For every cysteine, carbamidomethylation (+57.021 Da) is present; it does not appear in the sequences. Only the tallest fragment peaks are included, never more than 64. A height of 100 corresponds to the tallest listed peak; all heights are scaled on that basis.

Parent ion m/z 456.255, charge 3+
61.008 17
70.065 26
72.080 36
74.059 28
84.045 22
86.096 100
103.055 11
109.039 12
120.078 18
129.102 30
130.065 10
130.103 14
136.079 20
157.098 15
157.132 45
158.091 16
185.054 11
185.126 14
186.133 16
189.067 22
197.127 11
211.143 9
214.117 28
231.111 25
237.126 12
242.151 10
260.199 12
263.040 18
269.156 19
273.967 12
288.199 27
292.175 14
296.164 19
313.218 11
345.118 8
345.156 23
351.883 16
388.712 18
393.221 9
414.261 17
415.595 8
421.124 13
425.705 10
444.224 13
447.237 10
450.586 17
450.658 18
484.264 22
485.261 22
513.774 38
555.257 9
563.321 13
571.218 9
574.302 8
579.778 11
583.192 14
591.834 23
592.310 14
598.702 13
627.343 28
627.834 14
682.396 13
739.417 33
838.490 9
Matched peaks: 484.264: y4, 682.396: y6 +VV, 739.417: y7 +G, 838.490: y8 +V, 485.261: y9++ +M, 513.774: y10++ +G, 563.321: y11++ +V, 591.834: y12++ +G, 627.343: y13++ +A, 185.126: b2 +LA, 242.151: b3 +G, 158.091: y1-NH3, 157.132: a2, 450.586: prec-NH3+++, 214.117: GVG internal, 345.156: GVGM internal, 72.080: immonium V, 74.059: immonium T, 86.096: immonium L/I
Match: LAGVGMVGVVHATR
Est. probability: 0.90
Formula: C59H103N19O16S
Calculated monoisotopic mass: 1365.7551 Da
Matched intensity: 44%
Precursor neutral mass: 1365.743 Da

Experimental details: Species: Haloferax mediterranei ATCC 33500. Recorded for this sample: strain: R-4 (ATCC 33500); material: membrane fraction (detergent micelles); genotype: wild type; treatment: anaerobic with 50 mM nitrate (denitrifying); time: 6 days anaerobic incubation; medium: 20% salt water with 0.5% yeast extract; extract: Triton X-100 solubilised membrane proteins; method: reversed-phase peptide LC, positive ESI QTOF, Auto MS/MS. Protein cleavage by trypsin. Tandem mass spectra were obtained by CID.